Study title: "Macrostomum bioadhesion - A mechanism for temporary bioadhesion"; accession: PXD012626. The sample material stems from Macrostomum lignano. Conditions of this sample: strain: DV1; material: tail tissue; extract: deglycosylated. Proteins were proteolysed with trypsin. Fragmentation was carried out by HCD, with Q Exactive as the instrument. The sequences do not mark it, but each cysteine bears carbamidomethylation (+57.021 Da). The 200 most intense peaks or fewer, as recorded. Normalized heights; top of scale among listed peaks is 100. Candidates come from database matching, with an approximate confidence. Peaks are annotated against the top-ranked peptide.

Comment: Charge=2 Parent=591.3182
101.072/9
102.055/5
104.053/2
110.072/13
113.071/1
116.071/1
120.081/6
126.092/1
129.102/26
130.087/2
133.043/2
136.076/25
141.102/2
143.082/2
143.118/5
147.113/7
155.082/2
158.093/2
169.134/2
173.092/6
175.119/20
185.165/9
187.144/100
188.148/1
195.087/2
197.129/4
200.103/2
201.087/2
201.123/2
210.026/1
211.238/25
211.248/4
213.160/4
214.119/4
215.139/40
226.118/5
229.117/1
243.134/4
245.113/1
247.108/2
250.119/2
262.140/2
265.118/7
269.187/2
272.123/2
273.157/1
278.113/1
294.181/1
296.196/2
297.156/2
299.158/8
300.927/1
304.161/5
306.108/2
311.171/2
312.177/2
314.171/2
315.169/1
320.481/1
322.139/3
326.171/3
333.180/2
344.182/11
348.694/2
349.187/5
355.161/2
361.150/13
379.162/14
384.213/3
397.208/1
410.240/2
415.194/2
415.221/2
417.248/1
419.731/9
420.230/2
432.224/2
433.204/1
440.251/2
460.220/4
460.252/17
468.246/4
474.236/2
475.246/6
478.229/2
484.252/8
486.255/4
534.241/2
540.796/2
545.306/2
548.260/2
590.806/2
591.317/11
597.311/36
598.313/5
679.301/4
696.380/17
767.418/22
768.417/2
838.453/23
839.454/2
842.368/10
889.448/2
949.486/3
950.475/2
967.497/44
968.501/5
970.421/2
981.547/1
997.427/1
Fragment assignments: immonium E = 102.055, immonium H = 110.072, internal AA = 143.082, y1-NH3 = 158.093, internal EA-CO = 173.092, y1 = 175.119, a2 = 187.144, a2 M+1 = 188.148, internal HG = 195.087, b2-H2O = 197.129, internal EA = 201.087, internal VE-CO = 201.123, b2 = 215.139, internal VE = 229.117, internal LE = 243.134, internal EAA = 272.123, y5^2+ = 299.158, y2 = 304.161, internal LEA = 314.171, b3-H2O = 326.171, b3 = 344.182, y6^2+ = 348.694, y7^2+ = 384.213, b4-H2O = 397.208, b4 = 415.221, y8^2+ = 419.731, y8^2+ M+1 = 420.230, y4 = 460.252, b5-H2O = 468.246, y9-H2O^2+ = 475.246, y9^2+ = 484.252, b5 = 486.255, y10^2+ = 540.796, parent^2+ = 591.317, y5 = 597.311, y5 M+1 = 598.313, y6 = 696.380, y7 = 767.418, y7 M+1 = 768.417, y8 = 838.453, y8 M+1 = 839.454, y9-H2O = 949.486, y9-NH3 = 950.475, y9 = 967.497, y9 M+1 = 968.501
Shortlist:
- TLEAAVHGVER (high)
Elemental formula: C50H84N16O17; Precursor error: +1.5 ppm; Matched intensity: 64%; Bonds covered: 9 of 10; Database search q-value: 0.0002; Neutral mass: 1180.622 Da